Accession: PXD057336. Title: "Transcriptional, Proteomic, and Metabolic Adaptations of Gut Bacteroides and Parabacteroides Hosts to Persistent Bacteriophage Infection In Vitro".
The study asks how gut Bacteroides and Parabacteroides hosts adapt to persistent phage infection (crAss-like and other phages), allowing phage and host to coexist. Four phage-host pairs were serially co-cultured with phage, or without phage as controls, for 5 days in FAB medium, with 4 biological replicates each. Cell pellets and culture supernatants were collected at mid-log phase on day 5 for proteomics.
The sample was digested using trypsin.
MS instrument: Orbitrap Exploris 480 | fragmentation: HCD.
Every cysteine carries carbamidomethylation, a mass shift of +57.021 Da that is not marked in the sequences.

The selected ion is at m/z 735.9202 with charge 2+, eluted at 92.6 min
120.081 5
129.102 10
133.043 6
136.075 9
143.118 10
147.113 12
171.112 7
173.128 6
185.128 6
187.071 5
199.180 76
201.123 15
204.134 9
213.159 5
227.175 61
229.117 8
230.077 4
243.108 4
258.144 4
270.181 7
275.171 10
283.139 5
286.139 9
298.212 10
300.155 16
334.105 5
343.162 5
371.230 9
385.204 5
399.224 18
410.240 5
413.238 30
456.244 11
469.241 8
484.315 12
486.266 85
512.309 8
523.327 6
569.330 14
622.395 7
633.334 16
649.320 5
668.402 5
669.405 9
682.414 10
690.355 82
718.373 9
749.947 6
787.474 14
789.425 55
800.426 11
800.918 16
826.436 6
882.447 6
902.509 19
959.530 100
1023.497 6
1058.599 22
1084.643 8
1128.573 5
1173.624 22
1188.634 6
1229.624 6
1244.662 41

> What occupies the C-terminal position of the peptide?
That is lysine (K).

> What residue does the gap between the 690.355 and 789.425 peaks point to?
With a residue mass of 99.068, valine (V) matches the gap of 99.070.

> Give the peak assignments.
ion	m/z
immonium F	120.081
y1-H2O	129.102
int. GL-CO	143.118
y1	147.113
int. GL	171.112
int. LA	185.128
int. AD	187.071
a2	199.180
y2	204.134
int. LV	213.159
b2	227.175
int. NAG	243.108
y3-NH3	258.144
int. VGL	270.181
y3	275.171
int. PNA	283.139
int. ADV	286.139
b3	298.212
int. LAD	300.155
int. ADVG	343.162
int. LADV	399.224
b4	413.238
y5-NH3	469.241
a5	484.315
y5	486.266
b5	512.309
b6	569.330
y6	633.334
b7	682.414
y7	690.355
y8	789.425
y9	902.509
y10	959.530
y11	1058.599
y12	1173.624
y13	1244.662

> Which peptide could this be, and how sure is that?
* LLADVGLVGFPNAGK | 0.99

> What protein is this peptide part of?
GTPase Obg (obg, Q89ZI9, Bacteroides thetaiotaomicron), residues 161 to 175 (shared; other genes: 5).

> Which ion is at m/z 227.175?
The peak at m/z 227.175 belongs to b2, i.e. the first 2 residues (LL), charge 1+.

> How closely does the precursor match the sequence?
Theory gives m/z 735.9194; the error is then +1.1 ppm.